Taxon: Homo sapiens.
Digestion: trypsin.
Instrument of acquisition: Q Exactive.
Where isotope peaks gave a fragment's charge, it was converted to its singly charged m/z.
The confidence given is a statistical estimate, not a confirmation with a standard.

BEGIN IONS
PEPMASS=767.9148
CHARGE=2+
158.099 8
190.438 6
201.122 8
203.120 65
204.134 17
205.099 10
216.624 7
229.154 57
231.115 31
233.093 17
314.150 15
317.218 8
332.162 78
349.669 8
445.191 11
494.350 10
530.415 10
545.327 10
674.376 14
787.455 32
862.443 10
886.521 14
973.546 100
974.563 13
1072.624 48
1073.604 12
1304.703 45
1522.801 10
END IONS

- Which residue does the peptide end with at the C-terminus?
  K, that is, lysine.

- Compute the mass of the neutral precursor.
  M = (m/z − 1.00728) × 2 = 1533.815 Da.

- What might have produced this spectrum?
  MVTMVSVLEDLIGK
Confidence: 0.99

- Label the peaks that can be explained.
  204.134 = y2, 317.218 = y3, 545.327 = y5, 674.376 = y6, 787.455 = y7, 886.521 = y8, 973.546 = y9, 1072.624 = y10, 1304.703 = y12, 231.115 = b2, 332.162 = b3, 314.150 = b3-H2O, 445.191 = b4-H2O, 203.120 = a2, 201.122 = internal VT, 205.099 = internal TM-CO, 233.093 = internal TM

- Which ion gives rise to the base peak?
  m/z 973.546 = y9; the last 9 residues (SVLEDLIGK), charge 1+.

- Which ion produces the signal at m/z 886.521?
  m/z 886.521 is y8: the last 8 residues (VLEDLIGK), charge 1+.

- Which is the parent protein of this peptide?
  CDK5 regulatory subunit-associated protein 3 (CDK5RAP3, Q96JB5), residues 398 to 411.

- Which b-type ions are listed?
  b2 and b3.